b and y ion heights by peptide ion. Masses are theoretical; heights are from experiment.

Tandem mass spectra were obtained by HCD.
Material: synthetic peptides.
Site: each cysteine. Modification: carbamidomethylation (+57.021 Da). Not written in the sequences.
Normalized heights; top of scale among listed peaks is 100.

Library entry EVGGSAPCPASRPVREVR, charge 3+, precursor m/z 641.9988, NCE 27
(897.973,2) (y17++)
(848.439,100) (y16++)
(825.904,14) (b16++)
(819.928,12) (y15++)
(791.418,10) (y14++)
(761.383,3) (b15++)
(755.452,1) (y6)
(747.902,13) (y13++)
(712.383,44) (y12++)
(663.857,2) (y11++)
(583.841,3) (y10++)
(501.230,2) (b6)
(430.193,2) (b5)
(286.140,2) (b3)
(274.187,12) (y2)
(229.118,9) (b2)
(175.119,4) (y1)

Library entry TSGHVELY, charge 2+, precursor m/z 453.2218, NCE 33
(804.389,3) (y7)
(724.362,17) (b7)
(717.357,2) (y6)
(660.335,2) (y5)
(611.278,94) (b6)
(482.236,49) (b5)
(424.208,2) (y3)
(383.167,46) (b4)
(362.685,1) (b7++)
(306.143,9) (b6++)
(295.165,13) (y2)
(189.087,5) (b2)
(182.081,100) (y1)

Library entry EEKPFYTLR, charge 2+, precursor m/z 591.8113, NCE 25
(924.530,6) (y7)
(796.435,100) (y6)
(699.382,5) (y5)
(552.314,5) (y4)
(527.290,8) (y8++)
(462.769,24) (y7++)
(398.721,6) (y6++)
(389.251,4) (y3)
(387.187,2) (b3)
(259.092,3) (b2)
(175.119,3) (y1)

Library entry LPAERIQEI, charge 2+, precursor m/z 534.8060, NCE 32
(955.521,57) (y8)
(937.510,6) (b8)
(858.468,80) (y7)
(808.468,7) (b7)
(787.431,21) (y6)
(680.409,2) (b6)
(658.388,6) (y5)
(567.325,7) (b5)
(478.264,100) (y8++)
(469.259,10) (b8++)
(404.737,2) (b7++)
(389.203,2) (y3)
(284.166,1) (b5++)
(282.181,1) (b3)
(261.145,3) (y2)
(211.144,8) (b2)
(132.102,11) (y1)

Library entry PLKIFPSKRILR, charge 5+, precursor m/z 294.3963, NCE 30
(696.444,3) (b6)
(565.364,13) (y9++)
(508.822,26) (y8++)
(452.323,5) (b4)
(435.288,100) (y7++)
(401.287,17) (y3)
(386.761,87) (y6++)
(343.245,32) (y5++)
(339.239,6) (b3)
(290.527,19) (y7+++)
(288.203,13) (y2)
(279.198,22) (y4++)
(211.144,19) (b2)
(175.119,42) (y1)

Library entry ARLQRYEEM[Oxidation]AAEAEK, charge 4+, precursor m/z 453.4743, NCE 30
(732.849,1) (b12++)
(668.327,5) (b11++)
(632.809,35) (b10++)
(618.309,14) (y6)
(597.290,53) (b9++)
(547.272,22) (y5)
(523.773,100) (b8++)
(476.235,37) (y4)
(459.251,28) (b7++)
(398.529,7) (b9+++)
(394.730,3) (b6++)
(349.517,3) (b8+++)
(347.193,19) (y3)
(313.198,3) (b5++)
(276.155,7) (y2)
(274.140,1) (y5++)
(147.113,22) (y1)

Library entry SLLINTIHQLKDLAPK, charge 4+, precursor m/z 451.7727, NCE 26
(1049.610,4) (y9)
(1020.584,1) (b9)
(912.551,4) (y8)
(784.493,2) (y7)
(745.938,22) (y13++)
(689.396,100) (y12++)
(671.409,2) (y6)
(632.375,18) (y11++)
(581.851,8) (y10++)
(543.314,2) (y5)
(535.323,19) (y14+++)
(525.309,14) (y9++)
(497.628,13) (y13+++)
(459.933,5) (y12+++)
(456.779,1) (y8++)
(428.287,6) (y4)
(315.203,3) (y3)
(314.207,3) (b3)
(244.166,18) (y2)
(201.123,22) (b2)
(147.113,2) (y1)

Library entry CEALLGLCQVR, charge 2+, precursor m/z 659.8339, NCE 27
(1158.630,2) (y10)
(1029.587,38) (y9)
(958.550,29) (y8)
(845.466,69) (y7)
(732.382,100) (y6)
(675.361,11) (y5)
(644.307,2) (b6)
(587.286,6) (b5)
(562.277,14) (y4)
(474.202,27) (b4)
(423.237,2) (y7++)
(402.246,3) (y3)
(361.118,66) (b3)
(290.081,30) (b2)
(274.187,2) (y2)
(175.119,6) (y1)

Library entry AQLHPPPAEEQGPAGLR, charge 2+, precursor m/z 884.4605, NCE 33
(1455.734,2) (y14)
(1318.675,100) (y13)
(1221.622,25) (y12)
(1124.569,14) (y11)
(1027.517,2) (y10)
(956.480,2) (y9)
(827.437,4) (y8)
(728.371,6) (y14++)
(698.394,4) (y7)
(659.841,51) (y13++)
(611.315,28) (y12++)
(570.336,3) (y6)
(562.788,6) (y11++)
(547.299,3) (b5)
(450.246,39) (b4)
(313.187,8) (b3)
(200.103,12) (b2)
(175.119,2) (y1)

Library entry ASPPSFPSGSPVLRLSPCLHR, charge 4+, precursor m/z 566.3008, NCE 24
(839.452,9) (b17++)
(838.457,21) (y15++)
(790.925,5) (b16++)
(789.930,16) (y14++)
(747.409,7) (b15++)
(746.414,21) (y13++)
(717.904,5) (y12++)
(702.042,86) (y19+++)
(696.695,7) (b20+++)
(682.345,5) (y5)
(674.388,100) (y11++)
(669.691,33) (y18+++)
(625.861,9) (y10++)
(608.330,7) (y16+++)
(587.282,14) (b6)
(576.327,12) (y9++)
(559.307,47) (y15+++)
(497.945,5) (y13+++)
(478.938,9) (y12+++)
(449.927,81) (y11+++)
(425.262,5) (y3)
(341.676,7) (y5++)
(293.150,5) (y4++)
(256.129,2) (b3)
(175.119,2) (y1)
(159.076,16) (b2)

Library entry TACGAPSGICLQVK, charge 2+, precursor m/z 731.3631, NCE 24
(1289.634,2) (y12)
(1129.603,14) (y11)
(1072.582,5) (y10)
(1001.545,100) (y9)
(904.492,3) (y8)
(817.460,4) (y7)
(815.372,2) (b9)
(760.439,1) (y6)
(680.839,2) (y13++)
(647.354,7) (y5)
(645.321,26) (y12++)
(536.795,2) (y10++)
(501.276,9) (y9++)
(487.324,2) (y4)
(461.181,26) (b5)
(390.144,5) (b4)
(374.240,2) (y3)
(333.123,6) (b3)
(246.181,2) (y2)
(173.092,3) (b2)
(147.113,3) (y1)

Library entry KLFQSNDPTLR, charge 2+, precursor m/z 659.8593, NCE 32
(1190.616,23) (y10)
(1144.600,1) (b10)
(1077.532,55) (y9)
(930.468,25) (b8)
(833.415,23) (b7)
(802.405,31) (y7)
(715.373,7) (y6)
(601.330,3) (y5)
(539.270,1) (y9++)
(517.313,1) (b4)
(486.303,100) (y4)
(465.736,2) (y8++)
(389.251,6) (y3)
(288.203,3) (y2)
(242.186,7) (b2)
(175.119,18) (y1)